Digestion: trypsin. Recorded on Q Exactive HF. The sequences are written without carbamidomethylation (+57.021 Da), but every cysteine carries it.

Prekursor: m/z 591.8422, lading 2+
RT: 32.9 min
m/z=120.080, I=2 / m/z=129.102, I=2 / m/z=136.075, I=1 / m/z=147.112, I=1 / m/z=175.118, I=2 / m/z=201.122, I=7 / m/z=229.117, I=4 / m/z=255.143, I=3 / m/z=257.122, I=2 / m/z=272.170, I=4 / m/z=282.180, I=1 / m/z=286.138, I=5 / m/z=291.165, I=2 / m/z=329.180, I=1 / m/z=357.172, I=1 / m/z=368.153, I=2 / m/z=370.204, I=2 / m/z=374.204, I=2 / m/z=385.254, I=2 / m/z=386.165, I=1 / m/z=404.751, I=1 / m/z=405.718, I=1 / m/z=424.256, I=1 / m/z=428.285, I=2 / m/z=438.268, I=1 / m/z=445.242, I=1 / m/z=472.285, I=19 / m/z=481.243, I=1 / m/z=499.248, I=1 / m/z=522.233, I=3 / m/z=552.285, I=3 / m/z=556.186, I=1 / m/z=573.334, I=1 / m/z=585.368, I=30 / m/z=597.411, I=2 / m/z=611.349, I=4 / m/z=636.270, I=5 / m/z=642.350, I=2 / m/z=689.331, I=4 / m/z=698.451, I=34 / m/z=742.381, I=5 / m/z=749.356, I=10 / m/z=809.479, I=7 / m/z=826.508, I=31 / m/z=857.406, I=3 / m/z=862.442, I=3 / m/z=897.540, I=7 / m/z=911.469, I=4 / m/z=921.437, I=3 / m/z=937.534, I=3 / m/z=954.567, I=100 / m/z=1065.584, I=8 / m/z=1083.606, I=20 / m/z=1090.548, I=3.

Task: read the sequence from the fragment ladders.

At charge 2+, a precursor m/z of 591.8422 gives a neutral mass of 1181.670 Da.

y series, C-terminal end first, starting from the mass of water plus a proton (19.018):
y1 175.118: +156.100 = R
y2 272.170: +97.052 = P
y3 385.254: +113.084 = L/I
y4 472.285: +87.031 = S
y5 585.368: +113.083 = L/I
y6 698.451: +113.083 = L/I
y7 826.508: +128.057 = Q
y8 897.540: +71.032 = A
y9 954.567: +57.027 = G
y10 1083.606: +129.039 = E
Subtracting the last y ion from MH+: 99.07 = V

b ladder from the N-terminus, baseline proton = 1.007:
b2 229.117: +228.110 = a gap consistent with D + L/I, or E + V, or M + P
b3 286.138: +57.021 = G
b4 357.172: +71.034 = A

The spectrum matches VEGAQLLSLPR, whose calculated mass is 1181.677 Da. Caveat: nothing in these steps tells L from I.

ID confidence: very strong, 99%
Marked peaks: 175.12 [y1]; 272.17 [y2]; 385.25 [y3]; 472.29 [y4]; 585.37 [y5]; 698.45 [y6]; 826.51 [y7]; 897.54 [y8]; 954.57 [y9]; 1083.61 [y10]; 229.12 [b2]; 286.14 [b3]; 357.17 [b4]; 255.14 [y2-NH3]; 809.48 [y7-NH3]; 404.75 [y7-H2O++]; 937.53 [y9-NH3]; 201.12 [a2]; 329.18 [a4]; 257.12 [int. GAQ]; 370.20 [int. GAQL]; 386.17 [int. EGAQ]
Probably mixed in: TPAGDKLDLILNCASGK, charge 3, m/z 591.64; its peaks: 147.11 [y1]; 291.17 [y3]; 522.23 [y5]; 636.27 [y6]; 749.36 [y7]; 862.44 [y8]; 1090.55 [y10]